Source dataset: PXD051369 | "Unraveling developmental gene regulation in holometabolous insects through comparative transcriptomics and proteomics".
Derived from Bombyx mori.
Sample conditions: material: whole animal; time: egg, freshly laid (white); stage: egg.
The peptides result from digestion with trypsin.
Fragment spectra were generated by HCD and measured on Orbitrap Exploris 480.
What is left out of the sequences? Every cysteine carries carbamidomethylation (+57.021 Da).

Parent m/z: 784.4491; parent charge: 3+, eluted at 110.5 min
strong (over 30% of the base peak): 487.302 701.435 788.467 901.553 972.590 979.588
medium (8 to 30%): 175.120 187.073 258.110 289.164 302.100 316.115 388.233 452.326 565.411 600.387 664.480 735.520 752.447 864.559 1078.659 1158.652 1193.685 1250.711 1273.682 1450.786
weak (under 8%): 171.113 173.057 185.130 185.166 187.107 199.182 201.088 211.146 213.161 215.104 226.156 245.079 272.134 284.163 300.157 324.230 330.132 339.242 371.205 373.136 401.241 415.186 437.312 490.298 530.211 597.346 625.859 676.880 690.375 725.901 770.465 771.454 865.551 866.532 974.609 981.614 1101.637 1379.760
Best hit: KPLIIVAEDVDGEALSTLVVNR
Certainty: almost certain
Molecular formula: C104H179N27O34
Calculated monoisotopic mass: 2350.3108 Da
Cleavages seen: 20 of 21
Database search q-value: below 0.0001
From protein: Heat shock protein 60 (101741707, A0A8R2AFV9)
Protein positions: 267-288
Neutral mass: 2350.325 Da
Stretches of unproven order: K1-P2
Peak identities: y1 +R at 175.120, y2 +N at 289.164, y3 +V at 388.233, y4 +V at 487.302, y5 +L at 600.387, y6 +T at 701.435, y7 +S at 788.467, y8 +L at 901.553, y9 +A at 972.590, y10 +E at 1101.637, y11 +G at 1158.652, y12 +D at 1273.682, b2 +KP at 226.156, b3 +L at 339.242, b4 +I at 452.326, b5 +I at 565.411, b6 +V at 664.480, b7 +A at 735.520, b8 +E at 864.559, b9 +D at 979.588, b9^2+ at 490.298, b10 +V at 1078.659, b11 +D at 1193.685, b11^2+ at 597.346, b12 +G at 1250.711, b12^2+ at 625.859, b13 +E at 1379.760, b13^2+ at 690.375, b14 +A at 1450.786, b14^2+ at 725.901, y2-NH3 at 272.134, y3-NH3 at 371.205, b6-NH3^2+ at 324.230, internal VA at 171.113, internal DG at 173.057, internal AL at 185.130, internal IV-CO at 185.166, internal GE at 187.073, internal DV-CO at 187.107, internal AE at 201.088, internal PL at 211.146, internal IV at 213.161, internal DV at 215.104, internal ED at 245.079, internal GEA at 258.110, internal VAE at 300.157, internal DGE at 302.100, internal AED at 316.115, internal DVD at 330.132, internal DGEA at 373.136, internal STLV at 401.241, internal VAED at 415.186, internal PLII at 437.312